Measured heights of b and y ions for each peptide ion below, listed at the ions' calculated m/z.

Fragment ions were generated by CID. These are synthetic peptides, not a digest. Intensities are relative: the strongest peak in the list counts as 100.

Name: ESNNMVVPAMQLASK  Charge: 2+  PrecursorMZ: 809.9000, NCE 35
(845.455 100) [y8] (944.523 57) [y9] (1043.592 32) [y10] (774.345 23) [b7]
(675.277 13) [b6] (576.208 9) [b5] (745.379 7) [y14++] (1174.632 5) [y11]
(546.325 4) [y5] (677.365 3) [y6] (418.266 2) [y4] (748.402 2) [y7]
(942.435 2) [b9] (1073.475 2) [b10] (1288.675 2) [y12] (1314.618 2) [b12]
(1385.655 2) [b13] (1472.687 2) [b14] (445.168 1) [b4] (701.863 1) [y13++]
(1201.534 1) [b11]

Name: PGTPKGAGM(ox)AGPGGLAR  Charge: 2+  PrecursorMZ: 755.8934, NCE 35
(628.332 100) [y14++] (1030.510 65) [y12] (698.394 26) [y8] (627.357 22) [y7]
(678.856 17) [y15++] (902.451 17) [y10] (570.336 13) [y6] (481.277 9) [b5]
(609.336 9) [b7] (666.357 9) [b8] (884.429 9) [b10] (973.488 9) [y11]
(1255.658 9) [y14] (471.229 4) [b11++] (579.806 4) [y13++] (707.367 4) [y16++]
(845.430 4) [y9] (941.451 4) [b11] (1158.605 4) [y13] (1336.668 4) [b16]

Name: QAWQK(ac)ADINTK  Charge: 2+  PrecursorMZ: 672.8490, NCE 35
(661.352 100) [y6] (590.314 89) [y5] (573.301 88) [y9++] (831.457 76) [y7]
(362.203 52) [y3] (475.287 46) [y4] (959.516 31) [y8] (1145.595 30) [y9]
(480.261 27) [y8++] (386.182 21) [b3] (514.241 20) [b4] (983.495 19) [b8]
(248.160 14) [y2] (870.410 13) [b7] (755.383 12) [b6] (684.346 7) [b5]
(608.820 6) [y10++] (1198.585 6) [b10] (1097.537 5) [b9] (416.232 4) [y7++]
(599.796 3) [b10++] (200.103 2) [b2] (331.179 2) [y6++] (1216.632 2) [y10]

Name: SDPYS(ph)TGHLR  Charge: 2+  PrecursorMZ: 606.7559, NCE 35
(505.726 100) [y8++] (457.200 79) [y7++] (583.331 6) [y5] (463.182 4) [b4]
(563.240 4) [y9++] (750.329 4) [y6] (482.283 3) [y4] (519.700 2) [b9++]
(913.393 2) [y7] (1010.445 2) [y8] (1038.393 2) [b9] (203.066 1) [b2]
(288.203 1) [y2] (300.119 1) [b3] (788.250 1) [b7]

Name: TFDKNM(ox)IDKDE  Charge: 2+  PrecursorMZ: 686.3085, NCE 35
(612.782 100) [b10++] (981.435 66) [b8] (562.250 61) [y9++] (504.737 50) [y8++]
(391.182 42) [y3] (619.293 35) [y5] (880.372 33) [y7] (866.408 30) [b7]
(506.209 27) [y4] (635.785 25) [y10++] (1123.494 24) [y9] (555.268 19) [b9++]
(249.123 16) [b2] (1008.467 14) [y8] (766.329 12) [y6] (364.150 11) [b3]
(606.288 11) [b5] (1109.530 10) [b9] (263.087 9) [y2] (753.324 9) [b6]
(492.245 8) [b4] (491.221 7) [b8++] (440.689 5) [y7++] (383.668 4) [y6++]
(433.707 3) [b7++] (310.150 2) [y5++] (303.648 1) [b5++]

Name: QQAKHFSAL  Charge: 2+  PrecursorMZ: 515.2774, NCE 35
(449.730 100) [b8++] (773.430 57) [y7] (437.239 43) [y4] (574.298 39) [y5]
(414.212 27) [b7++] (257.124 18) [b2] (702.393 16) [y6] (203.139 14) [y2]
(740.384 14) [b6] (290.171 11) [y3] (387.219 11) [y7++] (328.162 9) [b3]
(451.248 9) [y8++] (456.257 9) [b4] (351.700 5) [y6++] (827.416 5) [b7]
(287.653 2) [y5++] (370.696 2) [b6++] (593.315 2) [b5] (898.453 2) [b8]

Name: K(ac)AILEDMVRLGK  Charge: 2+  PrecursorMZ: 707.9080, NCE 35
(1060.582 100) [y9] (947.498 67) [y8] (355.234 64) [b3] (818.455 51) [y7]
(1173.666 37) [y10] (473.319 34) [y4] (587.337 29) [y10++] (1098.598 25) [b9]
(242.150 19) [b2] (572.388 17) [y5] (1211.682 17) [b10] (1268.703 17) [b11]
(549.802 13) [b9++] (468.318 12) [b4] (317.218 11) [y3] (597.361 11) [b5]
(622.855 11) [y11++] (703.428 8) [y6] (942.496 8) [b8] (1244.703 7) [y11]
(530.795 5) [y9++] (634.855 5) [b11++] (474.253 4) [y8++] (843.428 4) [b7]
(471.752 3) [b8++] (204.134 2) [y2] (422.218 2) [b7++] (606.344 2) [b10++]
(712.388 1) [b6]

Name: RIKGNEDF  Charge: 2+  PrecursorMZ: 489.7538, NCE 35
(407.214 100) [b7++] (398.287 44) [b3] (270.192 10) [b2] (698.394 10) [b6]
(166.086 7) [y1] (349.701 6) [b6++] (569.352 5) [b5] (709.315 5) [y6]
(281.113 4) [y2] (355.161 4) [y6++] (813.421 4) [b7] (285.180 2) [b5++]
(455.309 2) [b4] (581.220 2) [y5] (411.703 1) [y7++]

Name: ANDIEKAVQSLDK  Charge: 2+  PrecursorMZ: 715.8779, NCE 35
(623.338 100) [y11++] (760.420 80) [y7] (462.256 74) [y4] (689.383 64) [y6]
(590.314 50) [y5] (841.441 48) [b8] (671.336 45) [b6] (969.500 38) [b9]
(262.140 29) [y2] (585.312 29) [b11++] (742.373 24) [b7] (1169.616 18) [b11]
(565.824 16) [y10++] (1284.643 15) [b12] (485.254 12) [b9++] (444.761 11) [y8++]
(680.359 9) [y12++] (1056.532 9) [b10] (375.224 8) [y3] (301.114 6) [b3]
(345.195 6) [y6++] (371.690 6) [b7++] (543.241 6) [b5] (642.825 6) [b12++]
(528.770 5) [b10++] (888.515 4) [y8] (414.198 3) [b4] (509.282 2) [y9++]
(380.714 1) [y7++] (1017.557 1) [y9]

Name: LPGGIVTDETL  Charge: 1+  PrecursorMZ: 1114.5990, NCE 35
(882.457 100) [b9] (753.414 98) [b8] (983.504 86) [b10] (1001.515 82) [y10]
(537.340 55) [b6] (904.462 19) [y9] (438.271 16) [b5] (638.387 15) [b7]
(677.335 14) [y6] (325.187 11) [b4] (578.267 8) [y5] (847.441 5) [y8]
(790.419 3) [y7] (477.219 1) [y4]

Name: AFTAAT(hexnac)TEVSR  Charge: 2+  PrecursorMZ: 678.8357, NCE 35
(462.235 100) [b5] (966.474 83) [y7] (895.437 79) [y6] (262.151 69) [y2]
(490.262 69) [y4] (591.310 66) [y5] (569.783 53) [y9++] (391.198 44) [b4]
(320.160 30) [b3] (361.219 27) [y3] (1037.511 24) [y8] (1138.559 23) [y9]
(219.113 22) [b2] (643.317 20) [y10++] (1095.521 19) [b9] (448.222 5) [y6++]
(766.362 5) [b6] (1182.552 3) [b10] (296.158 2) [y5++] (996.452 2) [b8]

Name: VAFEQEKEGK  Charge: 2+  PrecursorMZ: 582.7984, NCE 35
(497.746 100) [y8++] (533.264 35) [y9++] (961.463 25) [b8] (994.484 23) [y8]
(847.416 22) [y7] (718.373 19) [y6] (461.272 12) [y4] (204.134 11) [y2]
(704.325 6) [b6] (333.177 5) [y3] (590.314 5) [y5] (1018.484 5) [b9]
(318.181 3) [b3] (447.224 3) [b4] (832.420 3) [b7] (1065.521 3) [y9]
(171.113 2) [b2] (424.211 2) [y7++] (575.282 1) [b5]